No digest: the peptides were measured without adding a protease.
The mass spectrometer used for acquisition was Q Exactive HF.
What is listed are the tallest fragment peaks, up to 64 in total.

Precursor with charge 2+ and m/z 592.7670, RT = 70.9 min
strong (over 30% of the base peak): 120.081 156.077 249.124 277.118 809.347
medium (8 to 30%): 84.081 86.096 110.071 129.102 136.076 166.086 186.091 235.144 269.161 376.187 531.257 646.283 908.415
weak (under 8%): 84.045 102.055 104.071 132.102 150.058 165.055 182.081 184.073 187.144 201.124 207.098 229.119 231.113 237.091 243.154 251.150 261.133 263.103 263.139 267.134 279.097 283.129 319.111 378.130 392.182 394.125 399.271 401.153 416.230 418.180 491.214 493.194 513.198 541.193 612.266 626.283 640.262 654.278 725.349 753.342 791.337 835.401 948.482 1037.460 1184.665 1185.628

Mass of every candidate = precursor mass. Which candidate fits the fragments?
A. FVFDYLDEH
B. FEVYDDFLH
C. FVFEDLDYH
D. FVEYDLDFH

B
Compare the matched b and y ions: 2 for A, 11 for B, 2 for C and 8 for D.

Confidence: 99%
Assigned peaks: immonium E-18 (84.05) | immonium L/I (86.10) | immonium E (102.06) | immonium H (110.07) | immonium F (120.08) | immonium Y (136.08) | y1 (156.08) | EV-28 internal (201.12) | EV internal (229.12) | VY-28 internal (235.14) | a2 (249.12) | y2-18 (251.15) | DF internal (263.10) | VY internal (263.14) | y2 (269.16) | b2 (277.12) | YD internal (279.10) | b3 (376.19) | DDF internal (378.13) | EVY internal (392.18) | YDD internal (394.13) | y3 (416.23) | DDFL internal (491.21) | VYDD internal (493.19) | y4 (531.26) | YDDF internal (541.19) | a5 (626.28) | y5 (646.28) | b5 (654.28) | y6-18 (791.34) | y6 (809.35) | y7 (908.42) | y8 (1037.46)